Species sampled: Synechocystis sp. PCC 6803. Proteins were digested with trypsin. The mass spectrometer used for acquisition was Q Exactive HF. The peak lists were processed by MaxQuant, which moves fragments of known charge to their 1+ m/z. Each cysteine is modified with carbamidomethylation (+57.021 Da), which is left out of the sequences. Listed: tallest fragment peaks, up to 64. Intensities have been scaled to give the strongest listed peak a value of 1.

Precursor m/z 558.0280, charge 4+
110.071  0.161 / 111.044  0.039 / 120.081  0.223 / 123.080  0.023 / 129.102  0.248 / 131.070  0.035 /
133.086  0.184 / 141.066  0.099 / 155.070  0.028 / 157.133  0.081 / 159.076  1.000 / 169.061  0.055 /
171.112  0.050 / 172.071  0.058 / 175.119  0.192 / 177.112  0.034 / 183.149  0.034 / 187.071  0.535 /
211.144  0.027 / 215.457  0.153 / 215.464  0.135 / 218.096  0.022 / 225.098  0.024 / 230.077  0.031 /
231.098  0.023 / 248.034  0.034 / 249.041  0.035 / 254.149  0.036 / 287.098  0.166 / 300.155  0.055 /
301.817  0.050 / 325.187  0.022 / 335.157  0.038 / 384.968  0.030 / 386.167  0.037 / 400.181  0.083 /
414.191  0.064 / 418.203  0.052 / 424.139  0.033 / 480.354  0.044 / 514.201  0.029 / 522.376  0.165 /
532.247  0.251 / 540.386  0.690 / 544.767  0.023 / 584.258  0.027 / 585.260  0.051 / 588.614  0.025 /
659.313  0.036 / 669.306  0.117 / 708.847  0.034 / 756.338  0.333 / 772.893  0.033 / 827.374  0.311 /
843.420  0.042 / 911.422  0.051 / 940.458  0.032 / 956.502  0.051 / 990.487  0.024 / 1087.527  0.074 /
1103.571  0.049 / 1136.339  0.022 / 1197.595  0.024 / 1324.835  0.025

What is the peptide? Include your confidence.
DALGNDVKVTEFLASHNAGDR, near certain

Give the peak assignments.
175.119: y1, 418.203: y4, 532.247: y5, 669.306: y6, 335.157: y6^2, 756.338: y7, 827.374: y8, 414.191: y8^2, 940.458: y9, 1087.527: y10, 659.313: y12^2, 708.847: y13^2, 772.893: y14^2, 187.071: b2, 300.155: b3, 169.061: b2-H2O, 159.076: a2, 171.112: internal LG, 172.071: internal GN, 225.098: internal SH, 230.077: internal ND, 231.098: internal TE, 287.098: internal GND, 386.167: internal GNDV, 400.181: internal LGND, 110.071: imm. H, 120.081: imm. F